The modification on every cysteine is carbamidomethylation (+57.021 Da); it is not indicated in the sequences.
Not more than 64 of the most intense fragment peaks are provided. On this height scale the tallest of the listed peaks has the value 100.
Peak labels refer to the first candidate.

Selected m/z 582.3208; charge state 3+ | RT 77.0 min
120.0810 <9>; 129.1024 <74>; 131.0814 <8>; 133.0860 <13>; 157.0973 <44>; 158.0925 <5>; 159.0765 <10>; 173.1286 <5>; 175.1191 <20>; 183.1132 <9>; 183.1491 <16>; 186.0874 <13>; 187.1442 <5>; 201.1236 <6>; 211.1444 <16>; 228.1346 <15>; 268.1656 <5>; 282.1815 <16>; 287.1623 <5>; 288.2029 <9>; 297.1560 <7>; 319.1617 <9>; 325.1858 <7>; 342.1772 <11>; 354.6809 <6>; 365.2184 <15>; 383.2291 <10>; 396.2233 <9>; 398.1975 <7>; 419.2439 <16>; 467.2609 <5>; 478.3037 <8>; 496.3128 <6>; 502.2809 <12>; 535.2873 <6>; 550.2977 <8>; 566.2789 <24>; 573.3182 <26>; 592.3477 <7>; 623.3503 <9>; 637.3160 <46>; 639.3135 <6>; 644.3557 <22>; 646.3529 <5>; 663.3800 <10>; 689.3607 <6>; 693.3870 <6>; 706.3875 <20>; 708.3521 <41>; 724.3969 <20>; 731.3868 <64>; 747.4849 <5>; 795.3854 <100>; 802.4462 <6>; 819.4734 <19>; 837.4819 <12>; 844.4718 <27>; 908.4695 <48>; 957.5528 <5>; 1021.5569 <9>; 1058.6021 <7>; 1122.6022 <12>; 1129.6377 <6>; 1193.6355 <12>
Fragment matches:
129.1024: a2
131.0814: internal SA-CO
157.0973: b2
158.0925: y1-NH3
159.0765: internal SA
173.1286: internal LS-CO
175.1191: y1
183.1132: internal LS-H2O
183.1491: internal PL-CO
186.0874: internal AN
201.1236: internal LS
211.1444: internal PL
228.1346: b3
282.1815: internal PLA
287.1623: y5-CH4SO 2+
288.2029: y2
319.1617: y5 2+
325.1858: internal NPL
342.1772: b4
354.6809: y6 2+
383.2291: internal PLAT
396.2233: internal ANPL
398.1975: y7 2+
419.2439: y3
496.3128: internal PLATI
502.2809: y4-CH4SO
535.2873: b6-NH3
566.2789: y4
573.3182: y5-CH4SO
623.3503: b7
637.3160: y5
644.3557: y6-CH4SO
693.3870: y13-H2O 2+
706.3875: b8-H2O
708.3521: y6
724.3969: b8
731.3868: y7-CH4SO
795.3854: y7
819.4734: b9-H2O
837.4819: b9
844.4718: y16 2+
908.4695: y8
957.5528: y9-CH4SO
1021.5569: y9
1058.6021: y10-CH4SO
1122.6022: y10
1129.6377: y11-CH4SO
1193.6355: y11
Matches:
- GVANPLATILSAAM[Oxidation]MLR | fairly confident, 95%
Modified residues: oxidation on M14
Monoisotopic mass: 1743.9375 Da
Mass error: +1.7 ppm
Matched intensity: 88%
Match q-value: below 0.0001
Protein's organism: Cupriavidus necator
Order not shown by the fragments: P5-L6

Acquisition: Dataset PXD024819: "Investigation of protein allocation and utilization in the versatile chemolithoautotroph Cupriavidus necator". Taxonomy: Cupriavidus necator H16. Sample details: strain: H16 (DSM 428); genome: GCA_000009285.2; material: whole cells; setting: chemostat steady state; medium: minimal medium, ammonium limitation (fructose carbon source); dilution rate: 0.20 per hour. Protease: trypsin. Fragmentation: HCD; instrument: Q Exactive HF.